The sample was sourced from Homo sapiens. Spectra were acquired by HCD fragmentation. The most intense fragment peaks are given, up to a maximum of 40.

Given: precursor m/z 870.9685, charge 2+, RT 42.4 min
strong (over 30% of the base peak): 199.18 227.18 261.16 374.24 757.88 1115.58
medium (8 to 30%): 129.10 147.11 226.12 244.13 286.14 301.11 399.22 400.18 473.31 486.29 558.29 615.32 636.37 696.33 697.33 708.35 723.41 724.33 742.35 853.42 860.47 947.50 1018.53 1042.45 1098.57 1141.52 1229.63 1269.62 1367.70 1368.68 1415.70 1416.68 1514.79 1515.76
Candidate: ILVGENPASHSYVLNK
Estimated confidence: confident, 99%
Alternative assignments: n/a
Chemical formula: C78H125N21O24
Share of listed intensity explained: 78%
Cleavages seen: 13 of 15
Protein: Bifunctional methylenetetrahydrofolate dehydrogenase/cyclohydrolase, mitochondrial (MTHFD2, P13995)
Precursor neutral mass: 1739.922 Da
Peak labels: 147.11 -> y1; 261.16 -> y2; 374.24 -> y3; 473.31 -> y4; 636.37 -> y5; 860.47 -> y7; 947.50 -> y8; 1115.58 -> y10; 558.29 -> y10^2+; 1229.63 -> y11; 615.32 -> y11^2+; 1415.70 -> y13; 708.35 -> y13^2+; 757.88 -> y14^2+; 227.18 -> b2; 723.41 -> b7; 1018.53 -> b10; 1367.70 -> b13; 129.10 -> y1-18; 244.13 -> y2-17; 1098.57 -> y10-17; 199.18 -> a2; 286.14 -> int VGE; 301.11 -> int GEN; 399.22 -> int LVGE; 400.18 -> int VGEN